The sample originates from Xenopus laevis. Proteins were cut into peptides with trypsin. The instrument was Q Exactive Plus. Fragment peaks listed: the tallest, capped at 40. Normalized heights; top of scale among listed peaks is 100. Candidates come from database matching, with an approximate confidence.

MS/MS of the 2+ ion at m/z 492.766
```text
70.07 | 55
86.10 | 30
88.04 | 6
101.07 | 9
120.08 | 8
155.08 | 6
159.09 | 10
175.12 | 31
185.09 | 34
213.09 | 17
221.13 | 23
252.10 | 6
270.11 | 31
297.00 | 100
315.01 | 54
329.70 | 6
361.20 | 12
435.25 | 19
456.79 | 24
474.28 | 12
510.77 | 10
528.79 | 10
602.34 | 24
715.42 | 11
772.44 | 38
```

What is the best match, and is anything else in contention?
DPGLQIWR
Probability correct: 0.99

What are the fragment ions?
175.12 is y1 +R, 361.20 is y2 +W, 474.28 is y3 +I, 602.34 is y4 +Q, 715.42 is y5 +L, 772.44 is y6 +G, 435.25 is y7++ +P, 213.09 is b2 +DP, 270.11 is b3 +G, 252.10 is b3-H2O, 88.04 is a1, 185.09 is a2, 155.08 is internal PG, 70.07 is imm. P, 86.10 is imm. L/I, 101.07 is imm. Q, 159.09 is imm. W

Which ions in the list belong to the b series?
b2 and b3.

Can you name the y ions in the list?
y1, y2, y3, y4, y5, y6 and y7.

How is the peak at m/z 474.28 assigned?
Assignment for m/z 474.28: y3, i.e. the last 3 residues (IWR), charge 1+.